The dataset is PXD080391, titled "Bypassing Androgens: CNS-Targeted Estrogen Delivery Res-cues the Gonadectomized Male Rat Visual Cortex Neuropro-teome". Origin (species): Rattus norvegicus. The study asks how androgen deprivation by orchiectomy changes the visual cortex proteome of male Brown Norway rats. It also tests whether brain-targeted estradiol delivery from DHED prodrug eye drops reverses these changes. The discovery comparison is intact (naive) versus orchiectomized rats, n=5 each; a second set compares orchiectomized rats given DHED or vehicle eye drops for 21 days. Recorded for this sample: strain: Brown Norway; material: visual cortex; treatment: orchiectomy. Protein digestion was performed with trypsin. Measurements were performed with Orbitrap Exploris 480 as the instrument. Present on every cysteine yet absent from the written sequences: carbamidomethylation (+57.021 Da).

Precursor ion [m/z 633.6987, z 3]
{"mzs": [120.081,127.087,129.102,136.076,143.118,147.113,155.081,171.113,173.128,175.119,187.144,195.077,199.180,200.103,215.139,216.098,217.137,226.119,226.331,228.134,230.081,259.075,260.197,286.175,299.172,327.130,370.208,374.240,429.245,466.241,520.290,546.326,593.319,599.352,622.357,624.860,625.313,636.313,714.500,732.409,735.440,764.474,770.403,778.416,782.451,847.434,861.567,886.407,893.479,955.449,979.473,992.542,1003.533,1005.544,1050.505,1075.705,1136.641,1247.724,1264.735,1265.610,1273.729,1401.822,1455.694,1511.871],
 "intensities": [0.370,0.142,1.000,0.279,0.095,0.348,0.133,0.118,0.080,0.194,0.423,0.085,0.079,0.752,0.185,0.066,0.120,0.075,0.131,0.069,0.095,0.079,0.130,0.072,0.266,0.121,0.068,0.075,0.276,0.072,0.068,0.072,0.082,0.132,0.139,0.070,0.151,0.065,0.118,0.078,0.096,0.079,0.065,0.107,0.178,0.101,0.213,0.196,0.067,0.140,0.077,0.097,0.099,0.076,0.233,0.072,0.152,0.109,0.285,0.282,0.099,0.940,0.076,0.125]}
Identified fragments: y1+ = 147.11, y6+ = 714.50, y7+ = 861.57, y9+ = 1075.71, y13+ = 1401.82, b2+ = 200.10, b3+ = 299.17, b4+ = 370.21, y1-H2O+ = 129.10, y14-H2O+ = 1511.87, int PGGD = 327.13, imm F = 120.08
Candidate: AQVAQPGGDTIFGKIIRK [very strong]
Modified residues: none
Formula: C85H143N25O24
Calculated monoisotopic mass: 1898.0738 Da
Mass error: +0.3 ppm
Matched intensity: 40%
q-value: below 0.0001
Protein: Adenosine 5'-monophosphoramidase HINT1 (Hint1, P62959)
Location: 8-25
Stretches of unproven order: A1-Q2, P6-D9, T10-I11, G13-R17